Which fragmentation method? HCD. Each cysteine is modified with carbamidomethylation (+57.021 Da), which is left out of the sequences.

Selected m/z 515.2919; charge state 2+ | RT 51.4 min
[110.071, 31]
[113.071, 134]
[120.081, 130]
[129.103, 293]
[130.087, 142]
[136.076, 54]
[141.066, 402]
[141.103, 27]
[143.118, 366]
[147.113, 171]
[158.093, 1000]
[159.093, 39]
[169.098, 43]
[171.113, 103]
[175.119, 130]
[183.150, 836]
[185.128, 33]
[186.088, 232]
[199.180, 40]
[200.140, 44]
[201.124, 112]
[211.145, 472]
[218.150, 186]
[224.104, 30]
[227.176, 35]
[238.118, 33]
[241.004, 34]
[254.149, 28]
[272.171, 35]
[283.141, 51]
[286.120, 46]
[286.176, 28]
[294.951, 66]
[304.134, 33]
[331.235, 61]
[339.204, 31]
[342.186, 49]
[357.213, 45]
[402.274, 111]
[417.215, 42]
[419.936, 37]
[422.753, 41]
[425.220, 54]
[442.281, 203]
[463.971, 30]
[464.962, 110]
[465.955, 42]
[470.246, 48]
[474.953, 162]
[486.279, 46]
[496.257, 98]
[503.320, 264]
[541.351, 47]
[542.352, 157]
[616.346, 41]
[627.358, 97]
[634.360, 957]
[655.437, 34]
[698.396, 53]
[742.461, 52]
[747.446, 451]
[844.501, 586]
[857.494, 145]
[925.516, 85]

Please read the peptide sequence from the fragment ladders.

Precursor at m/z 515.2919 and 2+, hence neutral mass 1028.569 Da.

y series, C-terminal end first, starting from the mass of water plus a proton (19.018):
y1 147.113: +128.095 = K
y2 218.150: +71.037 = A
y3 331.235: +113.085 = L/I
y4 402.274: +71.039 = A
y5 503.320: +101.046 = T
y6 634.360: +131.040 = M
y7 747.446: +113.086 = L/I
y8 844.501: +97.055 = P
How far from the last y ion to MH+? 185.08 = a gap that fits A + N, or G + Q (order open)

We read the b series from the N-terminus, starting from a proton (1.007):
b2 186.088: +185.081 = a gap that fits A + N, or G + Q (order open)
b3 283.141: +97.053 = P

So far the sequence reads (185.081 Da)PLMTALAK, with masses in place of the unread parts. L stands for leucine or isoleucine, which have the same mass.

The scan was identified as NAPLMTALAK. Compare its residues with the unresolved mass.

- NA: calculated 185.080, observed 185.081
The peptide's calculated mass is 1028.569 Da.

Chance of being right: 99%
Matched peaks: 147.11 (y1), 218.15 (y2), 331.24 (y3), 402.27 (y4), 503.32 (y5), 634.36 (y6), 747.45 (y7), 844.50 (y8), 422.75 (y8 2+), 186.09 (b2), 283.14 (b3), 129.10 (y1-H2O), 130.09 (y1-NH3), 200.14 (y2-H2O), 201.12 (y2-NH3), 616.35 (y6-H2O), 158.09 (a2), 141.10 (int AP-CO), 169.10 (int AP), 183.15 (int PL-CO), 185.13 (int AL), 211.15 (int PL), 286.12 (int MTA-H2O), 286.18 (int TAL), 304.13 (int MTA), 342.19 (int PLM), 357.21 (int TALA), 417.22 (int LMTA), 627.36 (int PLMTAL)